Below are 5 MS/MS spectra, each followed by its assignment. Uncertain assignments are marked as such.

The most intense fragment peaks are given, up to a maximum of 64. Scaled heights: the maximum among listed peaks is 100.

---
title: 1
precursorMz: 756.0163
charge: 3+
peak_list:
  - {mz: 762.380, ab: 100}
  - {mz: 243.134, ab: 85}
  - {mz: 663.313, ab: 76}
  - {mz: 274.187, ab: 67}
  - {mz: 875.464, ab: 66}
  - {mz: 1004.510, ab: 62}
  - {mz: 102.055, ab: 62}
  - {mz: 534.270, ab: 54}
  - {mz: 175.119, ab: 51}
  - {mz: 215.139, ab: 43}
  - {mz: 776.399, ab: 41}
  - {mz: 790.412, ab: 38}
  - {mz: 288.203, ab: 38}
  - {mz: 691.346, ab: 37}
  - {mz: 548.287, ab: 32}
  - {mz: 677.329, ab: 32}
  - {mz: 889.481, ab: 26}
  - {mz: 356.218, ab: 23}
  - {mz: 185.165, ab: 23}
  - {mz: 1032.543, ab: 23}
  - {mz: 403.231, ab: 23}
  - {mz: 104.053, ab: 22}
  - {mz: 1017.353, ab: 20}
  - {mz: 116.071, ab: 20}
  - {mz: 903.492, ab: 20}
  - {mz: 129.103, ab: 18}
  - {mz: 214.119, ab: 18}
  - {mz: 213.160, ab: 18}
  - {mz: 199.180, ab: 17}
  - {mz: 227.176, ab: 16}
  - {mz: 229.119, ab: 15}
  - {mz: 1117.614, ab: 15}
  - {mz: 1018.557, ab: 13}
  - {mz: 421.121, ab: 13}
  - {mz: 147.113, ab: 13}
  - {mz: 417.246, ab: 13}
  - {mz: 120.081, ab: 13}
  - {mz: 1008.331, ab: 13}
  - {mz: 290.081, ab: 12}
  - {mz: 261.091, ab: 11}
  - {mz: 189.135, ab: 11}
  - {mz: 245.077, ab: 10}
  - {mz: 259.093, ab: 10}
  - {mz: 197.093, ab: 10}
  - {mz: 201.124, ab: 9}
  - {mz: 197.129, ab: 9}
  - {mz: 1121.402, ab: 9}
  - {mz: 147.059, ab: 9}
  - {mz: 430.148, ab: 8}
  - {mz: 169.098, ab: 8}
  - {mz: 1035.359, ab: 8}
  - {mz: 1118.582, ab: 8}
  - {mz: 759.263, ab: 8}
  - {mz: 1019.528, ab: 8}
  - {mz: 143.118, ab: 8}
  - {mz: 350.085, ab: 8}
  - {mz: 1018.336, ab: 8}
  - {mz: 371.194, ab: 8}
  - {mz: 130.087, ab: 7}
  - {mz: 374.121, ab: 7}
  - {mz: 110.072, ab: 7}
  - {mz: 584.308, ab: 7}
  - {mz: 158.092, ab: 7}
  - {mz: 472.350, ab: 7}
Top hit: C[+71.0371]DMVDDEELLELVE[+14.0157]ME[+14.0157]VR [0.10] / C[+71.0371]DMVDDEELLE[+14.0157]LVE[+14.0157]MEVR [0.10] / C[+71.0371]DMVDDE[+14.0157]E[+14.0157]LLELVEMEVR [0.05] / C[+71.0371]DMVDDEELLE[+14.0157]LVEME[+14.0157]VR [0.05] / anything else [0.70]
The doubt is over which residue is modified.
Marked peaks (best match):
- y_2, 274.187
- Imm-E, 102.055
- y_1, 175.119
- y_6, 790.412
- y_5, 691.346
- y_4, 548.287
- int(ELL), 356.218
- y_8, 1032.543
- Imm-M, 104.053
- y_7, 903.492
- b_3, 421.121
- y_3, 417.246
- b_8, 1008.331
- b_2, 290.081
- b_9, 1121.402
- a_1, 147.059
- int(DEE), 374.121
- y_1-NH3, 158.092

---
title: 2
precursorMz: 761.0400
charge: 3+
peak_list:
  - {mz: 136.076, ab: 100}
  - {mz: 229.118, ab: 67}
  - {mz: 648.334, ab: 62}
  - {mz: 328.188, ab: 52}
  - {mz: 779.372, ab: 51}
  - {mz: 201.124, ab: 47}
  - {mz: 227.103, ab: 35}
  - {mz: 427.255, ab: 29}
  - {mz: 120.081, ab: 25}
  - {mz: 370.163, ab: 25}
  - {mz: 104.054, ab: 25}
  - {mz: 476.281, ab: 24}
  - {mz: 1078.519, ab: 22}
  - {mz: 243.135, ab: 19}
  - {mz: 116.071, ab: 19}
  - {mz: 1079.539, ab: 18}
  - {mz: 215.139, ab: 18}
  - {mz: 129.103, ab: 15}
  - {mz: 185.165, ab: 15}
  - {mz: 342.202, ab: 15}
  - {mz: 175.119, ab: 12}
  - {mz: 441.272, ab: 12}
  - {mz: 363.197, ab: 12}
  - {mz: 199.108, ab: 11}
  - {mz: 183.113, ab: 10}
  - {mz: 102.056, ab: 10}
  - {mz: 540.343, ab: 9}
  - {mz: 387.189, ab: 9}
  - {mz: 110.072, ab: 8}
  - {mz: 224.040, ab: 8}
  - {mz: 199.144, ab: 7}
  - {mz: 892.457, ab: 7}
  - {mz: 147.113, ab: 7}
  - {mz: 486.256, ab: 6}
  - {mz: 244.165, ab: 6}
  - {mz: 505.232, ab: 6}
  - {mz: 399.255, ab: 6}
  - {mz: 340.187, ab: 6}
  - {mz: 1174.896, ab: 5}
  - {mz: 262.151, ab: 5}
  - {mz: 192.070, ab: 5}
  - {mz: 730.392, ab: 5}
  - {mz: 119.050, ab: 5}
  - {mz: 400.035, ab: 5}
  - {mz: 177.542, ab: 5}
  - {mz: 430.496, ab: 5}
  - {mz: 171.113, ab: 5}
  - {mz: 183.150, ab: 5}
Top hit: none found

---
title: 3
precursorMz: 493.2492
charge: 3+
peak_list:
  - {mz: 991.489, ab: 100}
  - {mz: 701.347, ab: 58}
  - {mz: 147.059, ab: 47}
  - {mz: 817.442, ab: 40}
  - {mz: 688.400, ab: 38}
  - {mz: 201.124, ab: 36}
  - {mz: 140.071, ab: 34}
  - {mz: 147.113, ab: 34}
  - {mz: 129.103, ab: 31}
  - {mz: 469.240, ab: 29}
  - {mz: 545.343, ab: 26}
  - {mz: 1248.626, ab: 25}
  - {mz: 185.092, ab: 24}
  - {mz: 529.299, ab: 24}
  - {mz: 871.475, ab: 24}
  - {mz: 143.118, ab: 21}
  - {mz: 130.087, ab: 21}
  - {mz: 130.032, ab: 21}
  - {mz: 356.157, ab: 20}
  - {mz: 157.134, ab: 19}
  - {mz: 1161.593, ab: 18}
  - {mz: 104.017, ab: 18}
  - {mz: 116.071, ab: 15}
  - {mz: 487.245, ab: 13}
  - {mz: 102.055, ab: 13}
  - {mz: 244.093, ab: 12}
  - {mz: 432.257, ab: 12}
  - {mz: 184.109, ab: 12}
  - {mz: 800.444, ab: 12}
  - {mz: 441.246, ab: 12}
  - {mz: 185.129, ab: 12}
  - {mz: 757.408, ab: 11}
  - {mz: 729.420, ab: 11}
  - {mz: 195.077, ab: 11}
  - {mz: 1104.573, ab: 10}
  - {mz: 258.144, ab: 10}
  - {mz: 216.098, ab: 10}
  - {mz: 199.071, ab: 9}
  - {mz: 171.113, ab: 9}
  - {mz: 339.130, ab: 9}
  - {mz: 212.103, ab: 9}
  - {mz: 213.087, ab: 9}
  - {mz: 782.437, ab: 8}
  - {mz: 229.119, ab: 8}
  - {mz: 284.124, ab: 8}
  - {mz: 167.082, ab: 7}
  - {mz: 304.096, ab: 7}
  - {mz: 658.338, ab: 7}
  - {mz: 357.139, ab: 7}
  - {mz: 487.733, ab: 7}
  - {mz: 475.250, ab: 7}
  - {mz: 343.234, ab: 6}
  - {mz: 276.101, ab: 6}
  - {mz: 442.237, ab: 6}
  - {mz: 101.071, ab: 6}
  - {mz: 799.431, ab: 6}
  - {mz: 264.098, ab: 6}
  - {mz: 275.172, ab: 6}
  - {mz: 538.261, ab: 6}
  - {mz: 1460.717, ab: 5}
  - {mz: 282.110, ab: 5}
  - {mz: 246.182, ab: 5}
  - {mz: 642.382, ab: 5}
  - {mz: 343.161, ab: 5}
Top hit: QTSGIC[+71.0371]EE[+14.0157]LREK [0.40] / anything else [0.60]
Marked peaks:
- y_7, 991.489
- y_6, 817.442
- y_5, 688.400
- y_1, 147.113
- y_1-H2O, 129.103
- b_5-H2O, 469.240
- y_4, 545.343
- y_10, 1248.626
- int(GI-CO), 143.118
- y_1-NH3, 130.087
- b_4-H2O, 356.157
- y_9, 1161.593
- Imm-E, 102.055
- y_3, 432.257
- y_8, 1104.573
- y_2-H2O, 258.144
- int(GI), 171.113
- b_2-H2O, 212.103
- b_2-NH3, 213.087
- int(C[+71.0371]E), 304.096
- b_4-NH3, 357.139
- y_7-NH3++, 487.733
- int(C[+71.0371]E-CO), 276.101
- a_1, 101.071
- y_6-H2O, 799.431

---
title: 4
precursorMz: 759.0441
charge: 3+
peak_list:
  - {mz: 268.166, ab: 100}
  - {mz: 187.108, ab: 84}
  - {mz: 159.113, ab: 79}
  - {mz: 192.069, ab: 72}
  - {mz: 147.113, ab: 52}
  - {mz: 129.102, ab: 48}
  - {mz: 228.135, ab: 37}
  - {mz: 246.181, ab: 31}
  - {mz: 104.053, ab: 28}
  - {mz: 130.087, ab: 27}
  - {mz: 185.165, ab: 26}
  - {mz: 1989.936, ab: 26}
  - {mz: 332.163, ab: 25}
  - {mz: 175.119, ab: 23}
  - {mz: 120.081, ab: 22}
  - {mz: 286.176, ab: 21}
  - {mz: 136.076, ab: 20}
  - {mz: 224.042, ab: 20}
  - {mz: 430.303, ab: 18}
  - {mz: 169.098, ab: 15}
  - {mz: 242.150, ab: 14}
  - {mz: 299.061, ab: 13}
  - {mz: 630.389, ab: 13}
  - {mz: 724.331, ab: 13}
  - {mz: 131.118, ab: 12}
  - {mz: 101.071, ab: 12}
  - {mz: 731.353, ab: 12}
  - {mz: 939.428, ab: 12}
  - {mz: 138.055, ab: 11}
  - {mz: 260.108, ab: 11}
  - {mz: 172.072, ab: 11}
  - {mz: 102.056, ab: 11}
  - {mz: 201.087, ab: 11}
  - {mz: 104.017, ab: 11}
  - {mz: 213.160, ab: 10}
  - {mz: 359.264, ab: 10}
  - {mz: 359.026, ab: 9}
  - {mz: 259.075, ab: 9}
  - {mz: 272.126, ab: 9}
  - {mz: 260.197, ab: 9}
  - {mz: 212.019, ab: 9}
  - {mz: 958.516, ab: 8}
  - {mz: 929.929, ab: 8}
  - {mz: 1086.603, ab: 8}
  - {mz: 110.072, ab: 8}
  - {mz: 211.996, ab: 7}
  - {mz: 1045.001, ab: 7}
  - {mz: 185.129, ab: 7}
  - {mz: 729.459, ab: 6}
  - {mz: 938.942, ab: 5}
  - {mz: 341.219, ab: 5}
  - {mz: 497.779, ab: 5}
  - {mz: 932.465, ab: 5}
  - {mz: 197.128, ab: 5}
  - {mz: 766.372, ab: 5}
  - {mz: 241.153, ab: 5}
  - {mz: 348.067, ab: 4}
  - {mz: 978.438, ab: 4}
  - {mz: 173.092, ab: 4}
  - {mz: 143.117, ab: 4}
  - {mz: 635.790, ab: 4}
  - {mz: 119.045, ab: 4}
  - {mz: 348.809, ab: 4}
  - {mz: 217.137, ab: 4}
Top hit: VSVLQN[+0.9840]C[+71.0371]EEDKNDVAEALVK [0.55] / VSVLQ[+0.9840]NC[+71.0371]EEDKNDVAEALVK [0.30] / anything else [0.15]
The doubt is over which residue is modified.
Taxon: Bacillus subtilis
Marked peaks (best match):
- b_3-H2O, 268.166
- b_2, 187.108
- a_2, 159.113
- y_1, 147.113
- y_1-H2O, 129.102
- y_2, 246.181
- y_1-NH3, 130.087
- int(VL-CO), 185.165
- y_17, 1989.936
- b_3, 286.176
- y_4, 430.303
- b_2-H2O, 169.098
- int(LQ), 242.150
- y_6, 630.389
- Imm-Q, 101.071
- Imm-E, 102.056
- int(AE), 201.087
- int(VL), 213.160
- y_3, 359.264
- int(AEA), 272.126
- y_9, 958.516
- y_16-H2O++, 929.929
- y_10, 1086.603
- y_18++, 1045.001
- int(AL), 185.129
- y_7, 729.459
- y_16++, 938.942
- int(VLQ), 341.219
- int(AE-CO), 173.092

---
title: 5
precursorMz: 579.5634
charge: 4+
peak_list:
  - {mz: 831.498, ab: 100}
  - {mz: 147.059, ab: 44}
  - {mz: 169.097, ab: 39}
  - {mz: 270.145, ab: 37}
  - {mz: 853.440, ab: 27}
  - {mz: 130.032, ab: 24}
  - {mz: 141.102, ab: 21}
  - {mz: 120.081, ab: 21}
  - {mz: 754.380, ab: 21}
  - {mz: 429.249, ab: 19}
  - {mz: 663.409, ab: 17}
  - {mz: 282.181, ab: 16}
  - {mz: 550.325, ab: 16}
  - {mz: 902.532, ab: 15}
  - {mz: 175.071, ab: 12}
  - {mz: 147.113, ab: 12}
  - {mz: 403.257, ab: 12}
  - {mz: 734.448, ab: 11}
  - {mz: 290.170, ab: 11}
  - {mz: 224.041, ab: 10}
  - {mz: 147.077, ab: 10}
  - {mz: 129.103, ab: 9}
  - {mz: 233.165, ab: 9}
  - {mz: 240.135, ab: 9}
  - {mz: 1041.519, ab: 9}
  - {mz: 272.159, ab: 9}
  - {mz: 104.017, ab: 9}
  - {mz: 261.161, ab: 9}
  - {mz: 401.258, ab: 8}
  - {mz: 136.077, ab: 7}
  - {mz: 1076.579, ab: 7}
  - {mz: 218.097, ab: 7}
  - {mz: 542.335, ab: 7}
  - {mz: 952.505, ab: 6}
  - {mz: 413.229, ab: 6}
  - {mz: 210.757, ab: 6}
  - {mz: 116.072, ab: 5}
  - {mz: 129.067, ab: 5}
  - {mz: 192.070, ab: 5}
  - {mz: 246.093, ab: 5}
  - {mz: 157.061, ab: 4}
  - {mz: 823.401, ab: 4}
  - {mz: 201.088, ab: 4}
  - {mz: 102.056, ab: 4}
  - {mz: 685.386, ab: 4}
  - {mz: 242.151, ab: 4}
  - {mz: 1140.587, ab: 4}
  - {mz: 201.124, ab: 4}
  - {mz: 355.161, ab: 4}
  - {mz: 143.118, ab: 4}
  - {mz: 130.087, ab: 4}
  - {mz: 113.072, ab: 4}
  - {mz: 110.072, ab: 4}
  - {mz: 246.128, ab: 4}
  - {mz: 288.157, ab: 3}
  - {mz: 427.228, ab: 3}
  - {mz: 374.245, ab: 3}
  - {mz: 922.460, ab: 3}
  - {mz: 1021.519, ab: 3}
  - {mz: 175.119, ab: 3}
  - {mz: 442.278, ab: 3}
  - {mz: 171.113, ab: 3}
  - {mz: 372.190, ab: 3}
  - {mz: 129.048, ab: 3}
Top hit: SSIPAADKAEAVVC[+71.0371]APALFLE[+14.0157]K [0.40] / anything else [0.60]
Marked peaks:
- y_7, 831.498
- int(PA), 169.097
- b_3-H2O, 270.145
- int(PA-CO), 141.102
- Imm-F, 120.081
- int(PALF), 429.249
- y_5, 663.409
- int(IPA), 282.181
- y_4, 550.325
- y_8, 902.532
- b_2, 175.071
- y_1, 147.113
- y_3, 403.257
- y_6, 734.448
- y_2, 290.170
- a_2, 147.077
- y_1-H2O, 129.103
- int(LF-CO), 233.165
- int(PAA), 240.135
- b_11, 1041.519
- y_2-H2O, 272.159
- int(LF), 261.161
- y_9, 1076.579
- int(C[+71.0371]A-CO), 218.097
- int(PALFL), 542.335
- int(C[+71.0371]A), 246.093
- b_2-H2O, 157.061
- int(AE), 201.088
- Imm-E, 102.056
- b_12, 1140.587
- int(SI), 201.124
- int(PAAD), 355.161
- int(AV-CO), 143.118
- y_1-NH3, 130.087
- b_3, 288.157
- int(LFL), 374.245
- int(AV), 171.113

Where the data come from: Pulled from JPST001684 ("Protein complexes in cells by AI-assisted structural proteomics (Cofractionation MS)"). Sample source (organism): Bacillus subtilis subsp. subtilis str. 168. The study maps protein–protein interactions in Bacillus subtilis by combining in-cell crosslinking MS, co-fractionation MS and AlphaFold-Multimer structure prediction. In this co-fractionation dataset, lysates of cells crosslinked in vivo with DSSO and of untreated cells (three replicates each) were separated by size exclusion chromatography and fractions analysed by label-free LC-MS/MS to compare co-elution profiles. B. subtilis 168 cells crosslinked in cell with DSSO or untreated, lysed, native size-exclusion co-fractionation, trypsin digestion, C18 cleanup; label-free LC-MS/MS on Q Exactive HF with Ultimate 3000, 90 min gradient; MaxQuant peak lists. The proteins had been digested by trypsin.